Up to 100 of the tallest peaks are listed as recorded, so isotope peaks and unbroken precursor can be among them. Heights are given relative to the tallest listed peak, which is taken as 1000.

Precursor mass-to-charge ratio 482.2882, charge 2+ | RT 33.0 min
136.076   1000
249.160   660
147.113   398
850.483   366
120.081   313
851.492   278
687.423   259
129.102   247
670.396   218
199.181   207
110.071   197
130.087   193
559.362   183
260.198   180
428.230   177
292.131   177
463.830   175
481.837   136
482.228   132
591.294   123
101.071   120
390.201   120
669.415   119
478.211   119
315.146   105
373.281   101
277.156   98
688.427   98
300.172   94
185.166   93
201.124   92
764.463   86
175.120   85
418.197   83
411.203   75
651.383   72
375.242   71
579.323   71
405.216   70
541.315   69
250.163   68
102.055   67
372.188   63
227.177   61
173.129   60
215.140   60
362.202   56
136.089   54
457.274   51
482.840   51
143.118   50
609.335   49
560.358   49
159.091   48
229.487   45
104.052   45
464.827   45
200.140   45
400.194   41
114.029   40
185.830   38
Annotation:
- 147.113: y1
- 260.198: y2
- 373.281: y3
- 559.362: y4
- 687.423: y5
- 850.483: y6
- 277.156: b2
- 405.216: b3
- 591.294: b4
- 129.102: y1-H2O
- 130.087: y1-NH3
- 670.396: y5-NH3
- 249.160: a2
- 199.181: internal-LI-CO
- 227.177: internal-LI
- 292.131: internal-YQ
- 300.172: internal-WL
- 315.146: internal-QW
- 428.230: internal-QWL
- 478.211: internal-YQW
- 541.315: internal-QWLI
- 101.071: immonium Q
- 136.076: immonium Y
- 159.091: immonium W
- 250.163: a2 isotope
- 688.427: y5 isotope
- 851.492: y6 isotope
Possible sequences:
  LYQWLIK	secure, 99%
Modifications: none
Cleavages seen: 6 of 6
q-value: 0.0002
Order not shown by the fragments: none

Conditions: Experimental condition: organism: Plasmodium falciparum; strain: NF54; extract: streptavidin pull-down of biotinylated proteins; method: nanoLC-MS/MS Orbitrap Exploris 480 DDA positive mode. Protein digestion was performed with trypsin. Precursor fragmentation: HCD.